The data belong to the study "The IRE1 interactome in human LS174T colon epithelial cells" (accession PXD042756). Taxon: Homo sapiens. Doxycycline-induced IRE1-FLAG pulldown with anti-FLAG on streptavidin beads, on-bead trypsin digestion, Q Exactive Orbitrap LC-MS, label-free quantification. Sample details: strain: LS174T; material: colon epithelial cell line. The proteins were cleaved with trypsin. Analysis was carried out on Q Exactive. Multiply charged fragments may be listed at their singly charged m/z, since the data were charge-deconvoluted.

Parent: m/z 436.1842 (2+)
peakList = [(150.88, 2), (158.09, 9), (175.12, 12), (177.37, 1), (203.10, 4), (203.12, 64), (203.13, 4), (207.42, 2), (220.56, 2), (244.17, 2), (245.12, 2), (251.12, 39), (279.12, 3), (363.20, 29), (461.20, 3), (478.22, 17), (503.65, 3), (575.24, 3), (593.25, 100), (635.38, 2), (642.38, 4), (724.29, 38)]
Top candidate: FMDDTSR (99%)
Modifications: none
Elemental formula: C35H54N10O14S
Explained intensity: 72%
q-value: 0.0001
Protein: Small ribosomal subunit protein eS28 (RPS28, P62857)
Location: 34-40
Cleavage: one end was not made by the enzyme
Residues the ladder does not order: T5-S6
Fragment matches: 175.12 -> y1, 245.12 -> y2-17, 251.12 -> a2, 279.12 -> b2, 363.20 -> y3, 461.20 -> y4-17, 478.22 -> y4, 575.24 -> y5-18, 593.25 -> y5, 724.29 -> y6